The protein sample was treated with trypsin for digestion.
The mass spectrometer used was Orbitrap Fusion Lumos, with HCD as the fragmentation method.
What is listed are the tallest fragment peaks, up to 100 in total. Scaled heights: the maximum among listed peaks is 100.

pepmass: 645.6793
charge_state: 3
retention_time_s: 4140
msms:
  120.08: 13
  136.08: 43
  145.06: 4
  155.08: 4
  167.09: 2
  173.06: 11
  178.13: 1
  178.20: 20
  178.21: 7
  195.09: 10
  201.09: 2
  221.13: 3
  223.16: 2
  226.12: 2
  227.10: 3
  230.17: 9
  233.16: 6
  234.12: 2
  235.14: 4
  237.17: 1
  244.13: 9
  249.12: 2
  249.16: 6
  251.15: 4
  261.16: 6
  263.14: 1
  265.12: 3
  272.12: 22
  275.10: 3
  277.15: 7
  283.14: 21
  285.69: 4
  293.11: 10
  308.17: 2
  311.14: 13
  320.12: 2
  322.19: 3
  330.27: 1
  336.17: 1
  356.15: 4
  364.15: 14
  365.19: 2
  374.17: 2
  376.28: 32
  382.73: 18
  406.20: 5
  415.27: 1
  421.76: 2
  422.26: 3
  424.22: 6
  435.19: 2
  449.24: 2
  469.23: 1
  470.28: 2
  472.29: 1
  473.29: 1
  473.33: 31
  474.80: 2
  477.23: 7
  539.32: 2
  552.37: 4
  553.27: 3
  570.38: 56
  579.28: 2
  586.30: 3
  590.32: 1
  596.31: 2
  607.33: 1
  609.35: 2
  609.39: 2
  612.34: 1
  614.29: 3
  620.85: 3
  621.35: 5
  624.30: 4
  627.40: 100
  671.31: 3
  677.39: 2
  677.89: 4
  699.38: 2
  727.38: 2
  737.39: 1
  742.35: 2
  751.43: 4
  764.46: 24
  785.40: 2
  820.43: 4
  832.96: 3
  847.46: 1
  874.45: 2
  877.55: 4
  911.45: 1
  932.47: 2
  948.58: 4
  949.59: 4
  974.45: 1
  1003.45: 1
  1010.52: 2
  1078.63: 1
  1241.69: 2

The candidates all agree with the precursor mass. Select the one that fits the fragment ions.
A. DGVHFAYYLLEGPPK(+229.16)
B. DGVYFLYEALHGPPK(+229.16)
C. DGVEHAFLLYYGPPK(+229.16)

Candidate B. Series b and y, matched ions: 8 for A, 17 for B and 8 for C.

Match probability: 99%
Interpreted peaks:
627.40: y4
570.38: y3
136.08: immonium Y
376.28: y1
473.33: y2
764.46: y5
272.12: b3
283.14: internal YF-CO
382.73: y5++
364.15: internal YEA
120.08: immonium F
311.14: internal YF
173.06: b2
195.09: internal HG
293.11: internal YE
230.17: intact tag
244.13: a3
477.23: internal LYEA
277.15: internal LY
424.22: internal YFL
233.16: internal FL-CO
261.16: internal FL
249.16: internal LY-CO
406.20: internal LYE
621.35: y9++ isotope
949.59: y7 isotope
877.55: y6
948.58: y7
145.06: a2
251.15: internal LH
285.69: y3++
552.37: y3-H2O
235.14: internal VY-CO
155.08: internal GP
275.10: internal YE-H2O
620.85: y9++
553.27: internal FLYE
265.12: internal YE-CO
322.19: internal ALH
677.39: y10++
539.32: y8++
474.80: y7++
308.17: internal LHG
435.19: b4
201.09: internal EA
609.39: y4-H2O
223.16: internal LH-CO
167.09: internal HG-CO
263.14: internal VY
607.33: y14+++
237.17: y2++